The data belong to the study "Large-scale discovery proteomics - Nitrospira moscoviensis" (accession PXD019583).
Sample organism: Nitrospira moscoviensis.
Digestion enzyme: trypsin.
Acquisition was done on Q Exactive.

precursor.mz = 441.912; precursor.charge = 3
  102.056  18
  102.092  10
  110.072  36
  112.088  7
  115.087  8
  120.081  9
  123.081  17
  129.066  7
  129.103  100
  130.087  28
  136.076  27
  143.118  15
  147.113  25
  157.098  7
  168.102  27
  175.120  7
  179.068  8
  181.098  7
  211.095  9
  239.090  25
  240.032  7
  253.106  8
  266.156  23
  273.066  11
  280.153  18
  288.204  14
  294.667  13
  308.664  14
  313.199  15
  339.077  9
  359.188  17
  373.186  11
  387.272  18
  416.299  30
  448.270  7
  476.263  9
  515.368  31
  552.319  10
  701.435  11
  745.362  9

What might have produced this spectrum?
GVRYM[Oxidation]GEVLRK (almost certain)

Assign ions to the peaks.
129.103: a(2)
515.368: y(4)
416.299: y(3)
130.087: y(1)-NH3
136.076: immonium Y
147.113: y(1)
102.056: immonium E
313.199: b(3)
701.435: y(6)
476.263: b(4)
745.362: b(7)-CH4SO
448.270: a(4)
112.088: immonium R-NH3
157.098: b(2)

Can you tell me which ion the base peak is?
m/z 129.103 is assigned as a(2), that is, the first 2 residues (GV), charge 1+, minus CO.

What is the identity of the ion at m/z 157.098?
You are looking at b(2) at m/z 157.098, which corresponds to the first 2 residues (GV), charge 1+.

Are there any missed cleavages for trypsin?
2, C-terminal to R3 and R10.

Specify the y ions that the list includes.
y1, y3, y4 and y6.